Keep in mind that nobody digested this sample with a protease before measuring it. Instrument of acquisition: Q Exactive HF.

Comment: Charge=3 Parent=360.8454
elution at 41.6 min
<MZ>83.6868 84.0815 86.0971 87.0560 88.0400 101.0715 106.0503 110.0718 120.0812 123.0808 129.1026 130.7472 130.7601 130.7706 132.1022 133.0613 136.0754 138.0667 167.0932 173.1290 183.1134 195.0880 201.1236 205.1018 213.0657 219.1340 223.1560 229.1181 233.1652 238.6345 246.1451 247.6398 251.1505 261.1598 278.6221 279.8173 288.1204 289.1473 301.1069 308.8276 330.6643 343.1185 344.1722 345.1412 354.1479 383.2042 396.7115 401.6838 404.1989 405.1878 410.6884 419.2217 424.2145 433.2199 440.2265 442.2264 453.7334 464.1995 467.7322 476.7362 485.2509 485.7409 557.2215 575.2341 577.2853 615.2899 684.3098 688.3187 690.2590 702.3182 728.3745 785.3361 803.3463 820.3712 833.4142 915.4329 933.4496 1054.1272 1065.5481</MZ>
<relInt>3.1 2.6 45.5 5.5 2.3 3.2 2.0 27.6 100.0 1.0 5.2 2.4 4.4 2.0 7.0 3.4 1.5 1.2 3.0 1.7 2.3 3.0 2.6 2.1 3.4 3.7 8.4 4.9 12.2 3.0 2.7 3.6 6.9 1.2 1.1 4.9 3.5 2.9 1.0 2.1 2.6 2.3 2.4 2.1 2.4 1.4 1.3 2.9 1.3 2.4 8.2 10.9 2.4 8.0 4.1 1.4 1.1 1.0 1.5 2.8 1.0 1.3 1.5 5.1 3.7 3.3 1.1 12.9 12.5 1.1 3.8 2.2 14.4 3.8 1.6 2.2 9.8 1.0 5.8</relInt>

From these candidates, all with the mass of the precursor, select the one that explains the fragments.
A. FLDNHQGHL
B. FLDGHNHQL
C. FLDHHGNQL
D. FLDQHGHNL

Which one? D, FLDQHGHNL. Matches among the b and y ions: 5 for A, 6 for B, 5 for C and 10 for D.

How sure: confident, 99%
Peak annotations: 132.1022 -> y1; 246.1451 -> y2; 383.2042 -> y3; 440.2265 -> y4; 577.2853 -> y5; 289.1473 -> y5++; 820.3712 -> y7; 410.6884 -> y7++; 933.4496 -> y8; 261.1598 -> b2; 229.1181 -> y2-NH3; 688.3187 -> y6-NH3; 803.3463 -> y7-NH3; 401.6838 -> y7-H2O++; 233.1652 -> a2; 167.0932 -> int(HG-CO); 195.0880 -> int(HG); 86.0971 -> immonium L/I; 87.0560 -> immonium N; 88.0400 -> immonium D; 101.0715 -> immonium Q; 110.0718 -> immonium H; 120.0812 -> immonium F